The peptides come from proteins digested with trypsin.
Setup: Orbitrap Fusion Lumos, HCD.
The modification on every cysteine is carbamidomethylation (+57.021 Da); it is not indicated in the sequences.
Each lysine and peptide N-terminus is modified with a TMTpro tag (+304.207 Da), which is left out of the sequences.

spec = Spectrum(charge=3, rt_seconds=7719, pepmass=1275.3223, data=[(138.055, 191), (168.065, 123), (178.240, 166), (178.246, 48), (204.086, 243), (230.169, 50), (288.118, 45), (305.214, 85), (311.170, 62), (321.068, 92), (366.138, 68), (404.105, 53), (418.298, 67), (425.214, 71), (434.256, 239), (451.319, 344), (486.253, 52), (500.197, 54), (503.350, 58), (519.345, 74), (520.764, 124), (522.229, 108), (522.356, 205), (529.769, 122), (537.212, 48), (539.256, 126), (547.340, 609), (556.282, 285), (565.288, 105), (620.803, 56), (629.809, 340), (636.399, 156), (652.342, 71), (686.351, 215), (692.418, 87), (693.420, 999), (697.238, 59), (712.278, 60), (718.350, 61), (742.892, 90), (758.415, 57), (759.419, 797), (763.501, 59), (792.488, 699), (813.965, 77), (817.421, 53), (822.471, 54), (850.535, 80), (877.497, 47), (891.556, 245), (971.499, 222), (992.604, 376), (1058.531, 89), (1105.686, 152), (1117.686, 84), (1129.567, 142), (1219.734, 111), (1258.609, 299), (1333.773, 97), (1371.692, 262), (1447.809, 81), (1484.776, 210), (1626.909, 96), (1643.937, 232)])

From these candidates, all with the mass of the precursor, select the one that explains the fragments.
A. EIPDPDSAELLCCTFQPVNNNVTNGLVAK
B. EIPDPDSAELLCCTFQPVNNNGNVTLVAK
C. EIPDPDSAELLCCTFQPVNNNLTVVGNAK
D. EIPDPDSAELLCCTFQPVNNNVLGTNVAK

It is C, EIPDPDSAELLCCTFQPVNNNLTVVGNAK. How many b and y ions match? 17 for A, 17 for B, 22 for C and 17 for D.

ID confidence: 99%
What each peak is: 693.420 = y4, 759.419 = b4, 792.488 = y5, 547.340 = b2, 992.604 = y7, 451.319 = y1, 1258.609 = b9, 1371.692 = b10, 891.556 = y6, 434.256 = b1, 1643.937 = y13, 971.499 = b6, 1484.776 = b11, 522.356 = y2, 636.399 = y3, 1105.686 = y8, 1129.567 = b8, 539.256 = int(PVNNN), 1219.734 = y9, 1333.773 = y10, 1626.909 = y13-NH3, 321.068 = int(CC), 1058.531 = b7, 305.214 = tag ion, 1447.809 = y11, 813.965 = y13-NH3 2+, 519.345 = a2, 652.342 = int(PVNNNL), 425.214 = int(PVNN), 311.170 = int(PVN), 500.197 = int(PDSAE), 822.471 = y13 2+, 537.212 = int(CTFQ), 877.497 = y14-H2O 2+, 288.118 = int(SAE)